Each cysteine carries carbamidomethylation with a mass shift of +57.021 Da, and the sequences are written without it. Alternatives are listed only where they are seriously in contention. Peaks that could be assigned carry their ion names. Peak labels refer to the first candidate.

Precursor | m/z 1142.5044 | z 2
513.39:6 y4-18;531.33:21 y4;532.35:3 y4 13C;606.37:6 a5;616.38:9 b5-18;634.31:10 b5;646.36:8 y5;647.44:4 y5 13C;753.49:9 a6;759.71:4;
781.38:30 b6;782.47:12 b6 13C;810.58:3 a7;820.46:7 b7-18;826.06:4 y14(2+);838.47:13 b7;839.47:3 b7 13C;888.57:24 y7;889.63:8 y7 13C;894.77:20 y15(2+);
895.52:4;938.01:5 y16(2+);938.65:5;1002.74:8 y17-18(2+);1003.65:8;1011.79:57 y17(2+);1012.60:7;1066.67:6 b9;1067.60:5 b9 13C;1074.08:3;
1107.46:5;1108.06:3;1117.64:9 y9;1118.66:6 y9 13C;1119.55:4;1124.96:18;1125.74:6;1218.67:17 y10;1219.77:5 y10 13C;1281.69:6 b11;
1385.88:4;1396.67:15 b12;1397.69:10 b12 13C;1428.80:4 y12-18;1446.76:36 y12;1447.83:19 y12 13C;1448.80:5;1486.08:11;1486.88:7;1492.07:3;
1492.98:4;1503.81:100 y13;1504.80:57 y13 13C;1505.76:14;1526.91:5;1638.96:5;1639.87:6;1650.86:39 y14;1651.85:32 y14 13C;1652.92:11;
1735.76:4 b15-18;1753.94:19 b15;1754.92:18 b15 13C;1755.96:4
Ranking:
  FDFSHFGPMTNDEIDQVER (firm, 99%)
Modifications: none; Molecular formula: C100H142N26O34S; Theoretical neutral mass: 2282.9902 Da; Matched intensity: 82%; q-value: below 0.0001; Neutral mass: 2282.994 Da; Stretches of unproven order: F1-D2, P8-M9, E13-I14, Q16-R19

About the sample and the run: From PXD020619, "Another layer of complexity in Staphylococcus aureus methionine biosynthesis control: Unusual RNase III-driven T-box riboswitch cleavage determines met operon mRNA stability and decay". Source organism: Staphylococcus aureus subsp. aureus str. Newman. Sample conditions: strain: Newman; material: cells; medium: chemically defined medium without methionine; treatment: methionine addition after methionine deprivation; dose: 10 mM methionine; time: 240 min after methionine addition; method: Orbitrap Elite, label-free. Digestion: trypsin. The technique used to fragment the peptides was CID. Fragment masses are of low resolution, good to about 0.5 m/z.